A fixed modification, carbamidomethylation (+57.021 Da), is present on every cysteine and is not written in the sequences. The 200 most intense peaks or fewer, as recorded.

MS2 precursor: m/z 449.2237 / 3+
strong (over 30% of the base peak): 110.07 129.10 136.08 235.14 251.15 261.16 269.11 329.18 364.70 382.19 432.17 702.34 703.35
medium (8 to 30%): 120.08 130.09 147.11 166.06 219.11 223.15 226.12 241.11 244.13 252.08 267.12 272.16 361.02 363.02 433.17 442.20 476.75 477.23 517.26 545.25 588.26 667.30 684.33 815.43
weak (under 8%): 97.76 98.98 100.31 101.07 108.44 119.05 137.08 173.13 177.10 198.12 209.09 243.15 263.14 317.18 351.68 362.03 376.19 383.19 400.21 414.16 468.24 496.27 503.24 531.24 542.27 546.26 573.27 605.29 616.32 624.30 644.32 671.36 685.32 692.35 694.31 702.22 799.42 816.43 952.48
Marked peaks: y1 +K = 147.11 | y2 +N = 261.16 | y3 +D = 376.19 | y4 +T = 477.23 | y5 +Q = 605.29 | y6 +P = 702.34 | y6²⁺ = 351.68 | y7 +L = 815.43 | y8 +H = 952.48 | y8²⁺ = 476.75 | y9²⁺ +M = 542.27 | b2 +VY = 263.14 | b4 +MH = 531.24 | b5 +L = 644.32 | y1-H2O = 129.10 | y1-NH3 = 130.09 | y2-H2O = 243.15 | y2-NH3 = 244.13 | y5-NH3 = 588.26 | y6-H2O = 684.33 | y6-NH3 = 685.32 | y8-NH3²⁺ = 468.24 | a2 = 235.14 | internal PQ-CO = 198.12 | internal HL-CO = 223.15 | internal PQ = 226.12 | internal MH-CO = 241.11 | internal HL = 251.15 | internal MH = 269.11 | internal MHL = 382.19 | internal YMH = 432.17 | internal PQTD = 442.20 | internal YMHL = 545.25 | imm Q = 101.07 | imm H = 110.07 | imm Y = 136.08 | imm Y+i = 137.08 | internal MHL+i = 383.19 | internal YMH+i = 433.17 | y6+i = 703.35 | y7+i = 816.43
Candidates, best first:
* VYMHLPQTDNK (0.99)
Modified residues: none
Share of listed intensity explained: 73%
Bond coverage: 9 of 10
Precursor neutral mass: 1344.649 Da

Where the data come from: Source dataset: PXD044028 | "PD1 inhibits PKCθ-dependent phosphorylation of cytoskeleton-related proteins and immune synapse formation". In terms of species, the sample is from Homo sapiens. The study asks which intracellular pathways PD1 engagement targets in primary human T cells, using phosphoproteomics and PKCθ co-immunoprecipitation. These runs are PKCθ immunoprecipitates from CD4 T cells triggered with TCR-stimulatory beads carrying PDL1 (PD1 triggering) or a control protein (TACI). Conditions of this sample: material: primary CD4 T cells; extract: anti-PKCθ immunoprecipitation. The sample was digested using trypsin.